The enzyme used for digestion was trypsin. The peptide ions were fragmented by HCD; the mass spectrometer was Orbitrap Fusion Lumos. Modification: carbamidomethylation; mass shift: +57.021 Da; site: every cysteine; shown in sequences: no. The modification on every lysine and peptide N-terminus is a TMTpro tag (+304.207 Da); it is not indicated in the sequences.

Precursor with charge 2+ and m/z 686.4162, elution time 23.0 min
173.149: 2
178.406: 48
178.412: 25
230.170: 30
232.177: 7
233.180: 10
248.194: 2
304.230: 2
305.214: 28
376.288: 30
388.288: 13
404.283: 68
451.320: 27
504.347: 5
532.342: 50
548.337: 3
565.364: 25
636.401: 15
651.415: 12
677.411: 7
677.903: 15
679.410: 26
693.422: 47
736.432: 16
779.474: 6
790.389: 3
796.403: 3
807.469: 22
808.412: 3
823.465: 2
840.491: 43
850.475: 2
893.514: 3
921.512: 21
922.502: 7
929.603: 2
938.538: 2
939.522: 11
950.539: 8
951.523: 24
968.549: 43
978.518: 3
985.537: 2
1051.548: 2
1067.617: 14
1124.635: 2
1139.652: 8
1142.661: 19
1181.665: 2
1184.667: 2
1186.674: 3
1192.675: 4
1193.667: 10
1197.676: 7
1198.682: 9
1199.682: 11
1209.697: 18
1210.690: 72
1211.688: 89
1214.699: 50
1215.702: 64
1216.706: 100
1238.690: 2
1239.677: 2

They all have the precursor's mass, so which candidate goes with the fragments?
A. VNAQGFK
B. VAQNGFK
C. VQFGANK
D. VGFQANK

Pick C, VQFGANK. Matched b and y ions stand at 4 for A, 4 for B, 12 for C and 8 for D.

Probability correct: 99%
Labelled peaks: {"y1": 451.320, "y2": 565.364, "y3": 636.401, "y4": 693.422, "y5": 840.491, "y6": 968.549, "b1": 404.283, "b2": 532.342, "b3": 679.410, "b4": 736.432, "b5": 807.469, "b6": 921.512, "y2-17": 548.337, "y5-17": 823.465, "y6-17": 951.523, "a1": 376.288, "a2": 504.347, "a3": 651.415, "a5": 779.474, "a6": 893.514, "p-18^2+": 677.411, "p-17^2+": 677.903, "whole tag": 305.214}